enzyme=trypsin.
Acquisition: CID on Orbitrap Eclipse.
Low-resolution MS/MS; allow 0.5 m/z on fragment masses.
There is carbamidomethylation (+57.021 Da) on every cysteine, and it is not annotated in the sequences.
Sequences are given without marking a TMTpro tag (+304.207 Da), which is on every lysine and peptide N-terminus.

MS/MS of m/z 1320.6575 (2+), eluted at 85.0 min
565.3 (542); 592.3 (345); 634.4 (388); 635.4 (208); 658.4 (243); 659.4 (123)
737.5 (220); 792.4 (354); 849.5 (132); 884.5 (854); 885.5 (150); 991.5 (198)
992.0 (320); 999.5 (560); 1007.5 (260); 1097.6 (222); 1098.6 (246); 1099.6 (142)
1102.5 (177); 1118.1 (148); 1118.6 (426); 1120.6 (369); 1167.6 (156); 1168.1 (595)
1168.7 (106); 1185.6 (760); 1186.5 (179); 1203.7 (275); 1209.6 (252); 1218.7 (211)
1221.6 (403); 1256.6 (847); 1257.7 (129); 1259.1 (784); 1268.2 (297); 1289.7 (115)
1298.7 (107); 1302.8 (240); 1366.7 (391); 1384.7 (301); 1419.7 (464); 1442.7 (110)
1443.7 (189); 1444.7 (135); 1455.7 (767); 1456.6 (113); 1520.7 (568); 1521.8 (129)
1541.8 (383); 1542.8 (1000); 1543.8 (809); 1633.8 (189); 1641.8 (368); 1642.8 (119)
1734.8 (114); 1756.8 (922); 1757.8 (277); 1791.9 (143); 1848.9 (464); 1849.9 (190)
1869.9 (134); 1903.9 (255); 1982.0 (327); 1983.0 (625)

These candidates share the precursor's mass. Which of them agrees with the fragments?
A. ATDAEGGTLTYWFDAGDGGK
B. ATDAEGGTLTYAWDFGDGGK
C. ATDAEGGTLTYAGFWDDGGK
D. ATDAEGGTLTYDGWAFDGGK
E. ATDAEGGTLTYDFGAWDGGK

B fits best. Per candidate, the matched b and y ions number 17 for A, 23 for B, 17 for C, 15 for D and 15 for E.

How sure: confident, 99%
Fragment matches: 1756.8 = b14, 884.5 = y6, 1256.6 = y9, 1455.7 = b12, 1185.6 = y8, 1520.7 = y11, 999.5 = y7, 565.3 = y3, 1848.9 = y15, 1419.7 = y10, 1221.6 = b10, 1366.7 = b11-H2O, 1120.6 = b9, 1641.8 = b13, 792.4 = b5, 592.3 = b3, 1384.7 = b11, 1757.8 = b14 13C, 1203.7 = b10-H2O, 1007.5 = b8, 1903.9 = b15, 737.5 = y5, 1849.9 = y15 13C, 1633.8 = y12, 1186.5 = y8 13C, 1102.5 = b9-H2O, 1167.6 = y8-H2O, 885.5 = y6 13C, 1791.9 = y14, 849.5 = b6, 1521.8 = y11 13C, 1257.7 = y9 13C, 1642.8 = b13 13C, 1734.8 = y13, 1456.6 = b12 13C